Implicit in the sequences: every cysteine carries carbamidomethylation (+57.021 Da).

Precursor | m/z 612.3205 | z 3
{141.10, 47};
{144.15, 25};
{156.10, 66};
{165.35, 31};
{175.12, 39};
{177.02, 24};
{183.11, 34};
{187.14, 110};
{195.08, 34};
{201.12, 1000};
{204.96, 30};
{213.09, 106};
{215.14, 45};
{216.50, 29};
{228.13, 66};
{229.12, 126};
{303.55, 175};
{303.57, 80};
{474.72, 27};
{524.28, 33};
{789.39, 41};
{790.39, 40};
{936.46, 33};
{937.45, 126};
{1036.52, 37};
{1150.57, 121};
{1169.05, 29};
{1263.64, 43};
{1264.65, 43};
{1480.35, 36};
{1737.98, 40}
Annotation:
175.12,y1
524.28,y4
790.39,y6
937.45,y7
1036.52,y8
1150.57,y9
1263.64,y10
229.12,b2
201.12,a2
187.14,int(TI-CO)
215.14,int(TI)
228.13,int(IN)
1264.65,y10 isotope
Interpretation: DIETIINVFHQ[Deamidated]YSVR (prob. 80%) or DLETIINVFHQ[Deamidated]YSVR (prob. 15%)
Neutral mass: 1833.940 Da

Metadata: The specimen is from Equus caballus. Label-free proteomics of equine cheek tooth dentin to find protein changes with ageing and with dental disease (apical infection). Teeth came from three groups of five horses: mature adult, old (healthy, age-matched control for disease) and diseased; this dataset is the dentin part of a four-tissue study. enzyme=trypsin. The data come from Q Exactive HF.